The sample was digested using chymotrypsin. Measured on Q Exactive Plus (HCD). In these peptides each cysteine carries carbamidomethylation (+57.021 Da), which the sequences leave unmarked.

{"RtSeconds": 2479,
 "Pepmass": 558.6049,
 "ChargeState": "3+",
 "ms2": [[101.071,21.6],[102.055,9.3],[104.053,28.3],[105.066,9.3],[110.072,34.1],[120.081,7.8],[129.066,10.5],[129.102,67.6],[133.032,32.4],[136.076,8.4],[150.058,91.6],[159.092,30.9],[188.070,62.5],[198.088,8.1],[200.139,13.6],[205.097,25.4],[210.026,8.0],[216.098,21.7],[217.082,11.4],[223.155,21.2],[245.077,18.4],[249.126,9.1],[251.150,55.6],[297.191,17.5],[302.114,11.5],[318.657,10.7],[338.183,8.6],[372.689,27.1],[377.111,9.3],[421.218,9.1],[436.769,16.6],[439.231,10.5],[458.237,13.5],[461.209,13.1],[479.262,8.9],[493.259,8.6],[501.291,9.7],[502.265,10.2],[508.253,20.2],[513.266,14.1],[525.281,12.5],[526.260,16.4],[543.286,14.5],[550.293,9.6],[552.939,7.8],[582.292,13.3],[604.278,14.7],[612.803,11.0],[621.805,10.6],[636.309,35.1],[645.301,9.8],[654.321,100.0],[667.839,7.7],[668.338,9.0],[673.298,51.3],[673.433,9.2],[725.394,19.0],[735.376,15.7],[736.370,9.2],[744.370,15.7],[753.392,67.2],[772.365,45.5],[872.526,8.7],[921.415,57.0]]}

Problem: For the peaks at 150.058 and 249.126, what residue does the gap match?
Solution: Measured gap 99.068 versus residue mass 99.068: a match to valine (V).

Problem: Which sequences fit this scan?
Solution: HLSTSQVPAKTDCVM
Estimated confidence: confident, 99%

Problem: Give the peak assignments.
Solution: 101.071 Imm-Q | 104.053 Imm-M | 110.072 Imm-H | 150.058 y1 | 198.088 internal-SQ-H2O | 200.139 internal-AK | 216.098 internal-SQ | 217.082 internal-TD | 223.155 a2 | 249.126 y2 | 251.150 b2 | 297.191 internal-PAK | 318.657 b6-H2O²⁺ | 338.183 b3 | 377.111 internal-TDC | 421.218 b4-H2O | 439.231 b4 | 461.209 y8²⁺ | 508.253 b5-H2O | 513.266 internal-PAKTD | 526.260 b5 | 636.309 b6-H2O | 654.321 b6 | 673.298 internal-PAKTDC | 725.394 a7 | 735.376 b7-H2O | 736.370 b7-NH3 | 753.392 b7 | 921.415 y8

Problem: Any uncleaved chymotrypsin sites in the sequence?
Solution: Yes, 1: after L2.